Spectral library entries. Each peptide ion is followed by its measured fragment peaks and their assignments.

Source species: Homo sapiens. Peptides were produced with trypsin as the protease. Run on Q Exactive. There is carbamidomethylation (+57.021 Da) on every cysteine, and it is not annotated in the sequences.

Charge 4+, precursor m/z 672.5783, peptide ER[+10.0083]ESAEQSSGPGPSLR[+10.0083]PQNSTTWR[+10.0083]
185.127 8 y1
194.031 6
198.088 3
199.071 3
210.026 7
212.041 36
214.083 2
232.046 2
233.031 5
240.098 4
250.057 100
279.133 2 b2-NH3
296.159 3 b2
353.186 2
356.661 2 b6(2+)
411.683 2 b7-H2O(2+)
421.193 2
425.198 2 b3
454.231 2 int(R[+10.0083]ESA)
488.261 10 y12(3+)
488.589 4
488.930 3
494.225 3 b4-H2O
512.231 3 b4
525.307 2
539.620 4 y14(3+)
539.952 6 y14(3+) 13C
552.624 3
555.281 5 a5
556.275 2 y4-NH3
565.255 6
583.271 12 b5
583.807 2
639.844 5 y10(2+)
683.361 7 y11(2+)
684.319 5 a6
694.302 4 b6-H2O
712.313 23 b6
722.880 3 y12-H2O(2+)
729.336 3
731.384 4
731.886 28 y12(2+)
751.394 3 y13-H2O(2+)
759.896 3
760.398 30 y13(2+)
800.414 4 y14-NH3(2+)
808.423 2
808.924 35 y14(2+)
812.373 2 a7
828.924 4 y15-NH3(2+)
837.435 16 y15(2+)
840.371 8 b7
855.385 2
880.956 8 y16(2+)
881.452 11 y16(2+) 13C
909.395 3 b8-H2O
910.383 2 b8-NH3
924.465 9 y17(2+)
986.442 3 a9
999.489 9 y8
1014.435 3 b9
1043.458 3 a10
1054.454 3
1071.459 8 b10
Estimated confidence: 99%

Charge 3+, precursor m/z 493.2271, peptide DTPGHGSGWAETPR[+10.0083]
102.055 17 Imm-E
103.021 11
110.071 82 Imm-H
115.021 17
116.071 6
120.081 19
126.055 20
127.087 10
129.066 11
129.102 10
130.065 24
132.081 9
136.076 37
137.105 6
137.116 34
139.050 13
140.071 8
141.593 6 y2(2+)
144.066 75
147.112 6
155.082 12
155.127 6
159.011 6
159.092 32 Imm-W
160.043 26
161.027 7
169.031 6
171.077 12
176.020 61
178.016 13
178.053 100
179.037 7
180.049 8
185.128 28 y1
189.087 48 a2
194.031 13
195.089 19
199.180 7
201.123 7
206.031 15
210.025 37
212.022 9
212.041 35
217.082 18 b2
221.104 7
249.099 8
260.041 59
262.036 14
263.018 8
264.156 21
280.047 8
280.104 7
282.180 19 y2
339.209 11
367.215 6
383.228 19 y3
512.270 25 y4
554.261 14 y10(2+)
583.305 17 y5
631.300 9 y12(2+)
733.421 16
769.388 8 y6
826.406 8 y7
970.462 24 y9
Estimated confidence: 99%

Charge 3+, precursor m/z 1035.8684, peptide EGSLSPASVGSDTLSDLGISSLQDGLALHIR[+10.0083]
214.155 9 int(LQ-CO)
217.083 16 int(DT)
229.119 9 int(DL)
238.082 18
238.119 26 int(SPA-H2O)
242.151 22 int(LQ)
256.092 43 b3-H2O
256.129 22 int(SPA)
270.145 10 int(SLS-H2O)
274.103 39 b3
288.154 14 int(SLS)
298.105 11
298.212 30 y2
309.192 10
316.117 11
323.172 16
325.151 18
327.167 9
337.188 19
341.183 19
343.126 22
369.177 11 b4-H2O
383.191 18
395.254 11 y7(2+)
410.203 11
412.218 10 int(PASVG)
428.211 12
435.269 39 y3
438.198 24
456.208 48 b5-H2O
474.219 17 b5
485.192 11
501.186 12
525.310 14
548.354 22 y4
619.393 34 y5
620.404 11
624.292 12 b7-H2O
697.315 12
789.497 100 y7
828.399 20 b9
872.477 12
904.518 35 y8
1031.485 16
1032.577 32 y9
1140.096 15
1145.674 16 y10
1232.680 24 y11
1233.681 33 y11 13C
1268.663 15
1316.676 25 y26(2+)
1317.195 51
1319.725 70 y12
1433.804 15
1489.830 34 y14
1490.830 41 y14 13C
1602.917 24 y15
1603.908 39 y15 13C
1717.954 18 y16
1718.935 15
1804.955 20 y17
1805.984 26
1935.908 15
3073.648 13
Estimated confidence: 99%